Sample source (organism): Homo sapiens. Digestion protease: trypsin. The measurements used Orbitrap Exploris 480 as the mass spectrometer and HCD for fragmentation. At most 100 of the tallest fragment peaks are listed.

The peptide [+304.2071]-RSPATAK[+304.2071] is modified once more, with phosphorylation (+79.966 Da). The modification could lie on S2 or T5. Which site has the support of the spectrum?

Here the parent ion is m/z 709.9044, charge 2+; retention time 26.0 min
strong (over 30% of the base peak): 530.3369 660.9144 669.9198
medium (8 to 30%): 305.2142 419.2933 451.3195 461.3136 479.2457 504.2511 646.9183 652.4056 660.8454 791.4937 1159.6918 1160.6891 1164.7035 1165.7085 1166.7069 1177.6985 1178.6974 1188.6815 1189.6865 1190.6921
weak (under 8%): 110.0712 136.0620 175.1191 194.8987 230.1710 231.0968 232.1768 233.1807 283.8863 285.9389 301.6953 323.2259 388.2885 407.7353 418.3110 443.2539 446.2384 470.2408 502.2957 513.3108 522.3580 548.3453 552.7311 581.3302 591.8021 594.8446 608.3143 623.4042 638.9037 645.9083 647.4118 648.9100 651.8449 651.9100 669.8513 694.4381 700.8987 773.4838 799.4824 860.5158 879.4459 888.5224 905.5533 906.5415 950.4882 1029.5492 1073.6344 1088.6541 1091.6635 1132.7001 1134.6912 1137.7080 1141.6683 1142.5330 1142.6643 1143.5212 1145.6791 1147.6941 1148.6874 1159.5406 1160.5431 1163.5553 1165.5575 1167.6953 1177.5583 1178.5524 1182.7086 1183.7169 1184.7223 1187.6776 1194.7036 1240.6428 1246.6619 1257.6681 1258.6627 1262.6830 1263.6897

Checked against y3+ at 623.4042, y4+ at 694.4381 and y5+ at 791.4937: S2 fits, no fit for T5. Site = S2; peptide = [+304.2071]-RS[+79.9663]PATAK[+304.2071].

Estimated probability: 99%
Identified fragments:
- y1+, 451.3195
- y2+, 522.3580
- y3+, 623.4042
- y4+, 694.4381
- y5+, 791.4937
- b1+, 461.3136
- y5-H2O+, 773.4838
- y6-H3PO4+, 860.5158
- b2-H3PO4+, 530.3369
- b5-H3PO4+, 799.4824
- b5-H2O+, 879.4459
- p-H3PO4++, 660.9144
- p-H2O++, 700.8987
- whole tag, 305.2142